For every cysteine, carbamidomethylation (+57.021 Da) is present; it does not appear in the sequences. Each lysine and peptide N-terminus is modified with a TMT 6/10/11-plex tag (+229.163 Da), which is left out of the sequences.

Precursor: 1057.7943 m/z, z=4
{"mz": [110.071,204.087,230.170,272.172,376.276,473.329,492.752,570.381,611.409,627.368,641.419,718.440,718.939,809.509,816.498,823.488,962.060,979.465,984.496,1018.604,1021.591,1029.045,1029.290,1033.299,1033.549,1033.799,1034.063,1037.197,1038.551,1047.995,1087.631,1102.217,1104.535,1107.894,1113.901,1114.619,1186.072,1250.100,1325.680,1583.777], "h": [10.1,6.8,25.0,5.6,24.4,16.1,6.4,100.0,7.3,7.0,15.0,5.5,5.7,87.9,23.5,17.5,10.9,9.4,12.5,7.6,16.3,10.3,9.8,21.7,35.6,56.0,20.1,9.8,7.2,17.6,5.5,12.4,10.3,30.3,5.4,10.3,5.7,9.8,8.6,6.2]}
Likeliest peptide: GS(+79.97)IDREDGSFQGPTGNQHIYQPVGKPDPAAPPK
How sure: fairly confident
Modifications: phosphorylation on S2
Chemical formula: C175[13C]12H291N47[15N]3O59P
Calculated mass: 4227.1359 Da
Precursor error: +2.9 ppm
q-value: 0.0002
Neutral mass: 4227.148 Da
Residues the ladder does not order: G1-H18, Y20-Q21, P22-V23, G24-K25, P28-A29
Ion assignments: {"110.071": "immonium H", "230.170": "whole tag", "376.276": "y1", "473.329": "y2", "492.752": "b7-H3PO4^2", "570.381": "y3", "611.409": "internal-PVGK", "627.368": "internal-GKPD", "641.419": "y4", "718.440": "y10^2", "718.939": "y10^2 iso1", "809.509": "y6", "816.498": "y12^2", "823.488": "internal-PVGKPD", "962.060": "y14^2", "979.465": "b17-H3PO4^2", "984.496": "b7-H3PO4", "1018.604": "y15^2", "1021.591": "y8", "1033.299": "prec-H3PO4^4", "1033.549": "prec-H3PO4^4 iso1", "1033.799": "prec-H3PO4^4 iso2", "1047.995": "b18-H3PO4^2", "1102.217": "b26^3", "1104.535": "b19-H3PO4^2", "1186.072": "b20-H3PO4^2", "1250.100": "b21-H3PO4^2"}

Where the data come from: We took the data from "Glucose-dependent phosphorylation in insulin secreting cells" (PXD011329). The biological material was derived from Rattus norvegicus. Recorded for this sample: strain: INS-1E; material: cell lysate; medium: Krebs-Ringer bicarbonate HEPES buffer; extract: TiO2 phosphopeptide-enriched; multiplexed conditions: high glucose 16.7 mM and low glucose 2.5 mM at 5, 30 and 60 min. Enzyme used for proteolysis: trypsin. Instrument = LTQ Orbitrap Elite.